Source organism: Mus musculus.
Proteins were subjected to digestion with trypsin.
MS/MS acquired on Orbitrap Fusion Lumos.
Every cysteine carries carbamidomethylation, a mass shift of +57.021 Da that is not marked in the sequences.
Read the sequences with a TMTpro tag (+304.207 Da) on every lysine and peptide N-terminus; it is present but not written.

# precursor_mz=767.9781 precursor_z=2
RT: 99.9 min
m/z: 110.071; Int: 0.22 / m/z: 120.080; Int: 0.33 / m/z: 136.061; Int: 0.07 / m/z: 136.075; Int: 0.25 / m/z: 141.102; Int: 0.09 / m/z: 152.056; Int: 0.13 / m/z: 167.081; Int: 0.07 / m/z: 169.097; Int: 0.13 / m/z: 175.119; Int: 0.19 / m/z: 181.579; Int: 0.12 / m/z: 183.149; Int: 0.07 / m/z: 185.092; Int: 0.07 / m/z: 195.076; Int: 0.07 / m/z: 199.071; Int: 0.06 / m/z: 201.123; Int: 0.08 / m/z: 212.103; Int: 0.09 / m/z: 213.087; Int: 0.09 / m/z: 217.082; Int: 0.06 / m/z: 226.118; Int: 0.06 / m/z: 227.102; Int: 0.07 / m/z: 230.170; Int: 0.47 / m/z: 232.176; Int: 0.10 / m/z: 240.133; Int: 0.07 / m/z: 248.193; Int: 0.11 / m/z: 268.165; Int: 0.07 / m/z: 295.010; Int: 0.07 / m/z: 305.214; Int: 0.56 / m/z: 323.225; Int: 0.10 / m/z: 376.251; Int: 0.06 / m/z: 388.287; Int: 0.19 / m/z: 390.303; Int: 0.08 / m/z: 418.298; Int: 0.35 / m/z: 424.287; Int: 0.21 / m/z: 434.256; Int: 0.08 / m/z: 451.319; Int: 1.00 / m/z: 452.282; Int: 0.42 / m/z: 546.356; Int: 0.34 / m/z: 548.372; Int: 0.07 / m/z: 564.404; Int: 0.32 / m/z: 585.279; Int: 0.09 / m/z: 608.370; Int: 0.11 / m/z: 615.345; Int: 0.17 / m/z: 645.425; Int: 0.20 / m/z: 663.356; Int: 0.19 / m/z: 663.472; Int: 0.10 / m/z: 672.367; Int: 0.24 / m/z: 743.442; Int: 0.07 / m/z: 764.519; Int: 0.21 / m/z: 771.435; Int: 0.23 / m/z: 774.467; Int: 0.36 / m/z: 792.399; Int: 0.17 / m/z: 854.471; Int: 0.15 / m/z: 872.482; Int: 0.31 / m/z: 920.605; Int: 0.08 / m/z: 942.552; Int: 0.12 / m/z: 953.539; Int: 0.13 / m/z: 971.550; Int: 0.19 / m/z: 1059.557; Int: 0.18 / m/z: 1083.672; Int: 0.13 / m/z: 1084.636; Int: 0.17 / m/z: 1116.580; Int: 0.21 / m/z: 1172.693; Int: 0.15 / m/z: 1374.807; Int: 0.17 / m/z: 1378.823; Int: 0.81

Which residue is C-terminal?
Lysine, symbol K.

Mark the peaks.
- 120.08: imm F
- 136.08: imm Y
- 305.21: cleaved tag
- 424.29: a(1)+
- 451.32: y(1)+
- 452.28: b(1)+
- 564.40: y(2)+
- 615.35: b(2)+
- 663.47: y(3)+
- 672.37: b(3)+
- 743.44: a(4)+
- 764.52: y(4)+
- 771.44: b(4)+
- 854.47: b(5)-H2O+
- 872.48: b(5)+
- 920.61: y(6)+
- 953.54: b(6)-H2O+
- 971.55: b(6)+
- 1083.67: y(7)+
- 1084.64: b(7)+

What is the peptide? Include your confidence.
1) FYGVTVLK, 0.99